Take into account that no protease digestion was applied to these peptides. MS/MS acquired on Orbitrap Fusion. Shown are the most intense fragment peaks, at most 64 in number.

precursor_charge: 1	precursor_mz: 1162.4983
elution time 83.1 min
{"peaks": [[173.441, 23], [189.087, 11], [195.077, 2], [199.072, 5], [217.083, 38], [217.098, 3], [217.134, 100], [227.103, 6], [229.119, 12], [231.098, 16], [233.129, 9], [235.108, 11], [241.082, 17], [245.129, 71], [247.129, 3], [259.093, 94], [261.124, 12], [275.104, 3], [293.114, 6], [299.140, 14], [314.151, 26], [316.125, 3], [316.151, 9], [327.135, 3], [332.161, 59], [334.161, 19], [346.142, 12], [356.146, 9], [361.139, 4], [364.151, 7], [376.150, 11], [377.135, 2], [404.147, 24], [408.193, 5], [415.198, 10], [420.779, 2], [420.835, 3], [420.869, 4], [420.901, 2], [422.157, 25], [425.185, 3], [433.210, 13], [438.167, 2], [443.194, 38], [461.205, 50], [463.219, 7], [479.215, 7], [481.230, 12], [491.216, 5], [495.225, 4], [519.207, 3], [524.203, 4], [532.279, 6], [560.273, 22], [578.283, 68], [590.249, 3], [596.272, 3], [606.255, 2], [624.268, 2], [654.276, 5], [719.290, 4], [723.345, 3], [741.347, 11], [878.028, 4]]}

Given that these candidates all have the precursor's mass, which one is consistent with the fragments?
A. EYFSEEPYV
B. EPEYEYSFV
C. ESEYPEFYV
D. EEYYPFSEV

D, which is EEYYPFSEV. The b and y ions that match come to 1 for A, 3 for B, 1 for C and 7 for D.

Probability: 0.99
Peaks accounted for: 259.093: b2, 578.283: y5, 332.161: int. PFS, 461.205: int. PFSE, 314.151: int. PFS-H2O, 422.157: b3, 560.273: y5-H2O, 334.161: y3, 231.098: a2, 346.142: int. FSE-H2O, 229.119: y2-H2O, 481.230: y4, 741.347: y6, 316.151: y3-H2O, 364.151: int. FSE, 463.219: y4-H2O, 408.193: int. YPF, 495.225: int. YPFS, 247.129: y2